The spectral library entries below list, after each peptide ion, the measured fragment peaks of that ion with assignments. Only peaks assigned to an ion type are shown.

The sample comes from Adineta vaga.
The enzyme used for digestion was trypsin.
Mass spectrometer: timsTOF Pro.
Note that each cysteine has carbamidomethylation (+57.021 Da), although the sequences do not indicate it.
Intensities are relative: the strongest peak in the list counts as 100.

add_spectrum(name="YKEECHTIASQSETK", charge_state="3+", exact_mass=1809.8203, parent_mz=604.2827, productMz=[964.488, 863.444, 824.385, 760.340, 752.340, 751.840, 751.328, 750.362, 695.816, 687.315, 679.328, 598.611, 598.276, 592.295, 550.259, 531.238, 474.700, 292.168], ab=[26, 63, 51, 40, 20, 16, 17, 100, 15, 16, 36, 83, 57, 15, 69, 16, 25, 16], ann=["y9", "y8", "y14++", "y13++", "y13-NH3++ M+1", "y13-NH3++", "y13-H2O++", "y7", "y12++", "y12-NH3++", "y6", "parent-NH3+++", "parent-H2O+++", "y5", "b4", "b8++", "b7++", "b2"])
ID confidence: high, 99%

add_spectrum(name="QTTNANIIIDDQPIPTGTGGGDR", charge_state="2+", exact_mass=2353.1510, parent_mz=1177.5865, productMz=[1498.699, 1385.634, 1199.593, 1168.574, 1155.566, 1084.569, 1027.521, 969.536, 952.518, 856.458, 839.427, 817.382, 743.369, 726.343, 725.347, 630.294, 619.281, 613.265, 562.257, 516.243, 499.214, 498.230, 404.188], ab=[5, 11, 5, 26, 6, 7, 21, 10, 9, 6, 22, 100, 17, 35, 9, 6, 5, 7, 7, 5, 6, 4, 7], ann=["y15", "y14", "b11", "parent-H2O++", "y12", "b10", "y11", "b9", "b9-NH3", "b8", "b8-NH3", "y9", "b7", "b7-NH3", "b7-H2O", "b6", "y7", "b6-NH3", "y6", "b5", "b5-NH3", "b5-H2O", "y4"])
ID confidence: high, 99%